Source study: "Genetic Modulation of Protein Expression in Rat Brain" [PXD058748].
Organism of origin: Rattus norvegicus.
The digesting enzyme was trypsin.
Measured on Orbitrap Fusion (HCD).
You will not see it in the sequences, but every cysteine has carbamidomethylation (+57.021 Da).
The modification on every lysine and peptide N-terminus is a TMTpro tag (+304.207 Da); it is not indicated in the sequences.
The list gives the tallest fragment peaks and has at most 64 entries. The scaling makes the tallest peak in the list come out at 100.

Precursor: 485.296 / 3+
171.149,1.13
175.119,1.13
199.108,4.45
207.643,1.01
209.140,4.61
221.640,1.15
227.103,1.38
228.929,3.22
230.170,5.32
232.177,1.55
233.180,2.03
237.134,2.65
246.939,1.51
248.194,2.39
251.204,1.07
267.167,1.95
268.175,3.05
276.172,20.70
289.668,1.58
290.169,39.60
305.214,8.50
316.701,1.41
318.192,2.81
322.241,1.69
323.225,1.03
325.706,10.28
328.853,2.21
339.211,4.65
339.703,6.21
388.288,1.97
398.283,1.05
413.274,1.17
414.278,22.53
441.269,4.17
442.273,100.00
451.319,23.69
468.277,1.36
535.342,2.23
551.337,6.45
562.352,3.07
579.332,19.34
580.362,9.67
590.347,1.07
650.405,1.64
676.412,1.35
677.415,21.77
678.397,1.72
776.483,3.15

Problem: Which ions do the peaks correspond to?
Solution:
451.32,y1
580.36,y2
677.42,y3
339.21,y3²⁺
776.48,y4
442.27,b1
221.64,b1²⁺
579.33,b2
290.17,b2²⁺
678.40,b3
339.70,b3²⁺
562.35,y2-H2O
414.28,a1
551.34,a2
650.41,a3
199.11,int. PE-CO
209.14,int. HV-CO
227.10,int. PE
237.13,int. HV
305.21,tag ion

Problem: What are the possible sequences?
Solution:
1. HHVVPEK - confident, 99%

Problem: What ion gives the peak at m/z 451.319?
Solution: The peak at m/z 451.319 is assigned to y1, which represents the last residue (K), charge 1+.

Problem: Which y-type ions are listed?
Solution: y1, y2, y3 and y4.

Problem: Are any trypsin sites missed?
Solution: No site was missed.

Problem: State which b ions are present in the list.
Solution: b1, b2 and b3.